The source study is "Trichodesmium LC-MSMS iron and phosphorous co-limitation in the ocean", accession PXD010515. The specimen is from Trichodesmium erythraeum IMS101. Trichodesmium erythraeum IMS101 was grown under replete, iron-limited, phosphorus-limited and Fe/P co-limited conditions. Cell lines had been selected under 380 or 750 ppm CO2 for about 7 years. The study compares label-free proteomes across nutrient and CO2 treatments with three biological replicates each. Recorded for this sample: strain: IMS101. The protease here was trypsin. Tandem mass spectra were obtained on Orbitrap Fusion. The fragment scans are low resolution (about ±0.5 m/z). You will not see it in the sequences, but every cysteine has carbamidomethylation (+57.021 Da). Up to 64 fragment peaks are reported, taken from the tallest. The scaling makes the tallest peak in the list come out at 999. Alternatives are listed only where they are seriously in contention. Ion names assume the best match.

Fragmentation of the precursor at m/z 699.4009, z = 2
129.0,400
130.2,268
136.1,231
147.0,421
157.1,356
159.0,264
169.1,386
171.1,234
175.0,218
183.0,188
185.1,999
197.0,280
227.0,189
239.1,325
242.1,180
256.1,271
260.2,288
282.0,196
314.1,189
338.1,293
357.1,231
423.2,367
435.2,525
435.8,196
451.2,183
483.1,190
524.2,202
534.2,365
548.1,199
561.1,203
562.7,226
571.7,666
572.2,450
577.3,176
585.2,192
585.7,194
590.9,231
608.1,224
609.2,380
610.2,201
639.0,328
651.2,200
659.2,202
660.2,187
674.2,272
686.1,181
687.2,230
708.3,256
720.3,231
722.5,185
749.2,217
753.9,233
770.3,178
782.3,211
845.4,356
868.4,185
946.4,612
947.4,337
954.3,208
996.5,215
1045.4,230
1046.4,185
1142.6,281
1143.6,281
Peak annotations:
ion	m/z
y1 +K	147.0
y2 +L	260.2
y3 +Y	423.2
y4 +W	609.2
y5 +V	708.3
y6 +H	845.4
y7 +T	946.4
y8 +V	1045.4
y9 +P	1142.6
y9(2+)	571.7
b2 +LA	185.1
b3 +A	256.1
y1-18	129.0
y2-18	242.1
a2	157.1
imm. Y	136.1
imm. W	159.0
y4 iso1	610.2
y7 iso1	947.4
y8 iso1	1046.4
First choice: LAAPVTHVWYLK
Reliability: secure, 99%
Formula: C69H104N16O15
Theoretical neutral mass: 1396.7867 Da
Mass error: +0.4 ppm
Explained intensity: 41%
Bonds covered: 10 of 11
Protein match: DNA-directed RNA polymerase subunit gamma (rpoC1, Q110H2)
Measured neutral mass: 1396.787 Da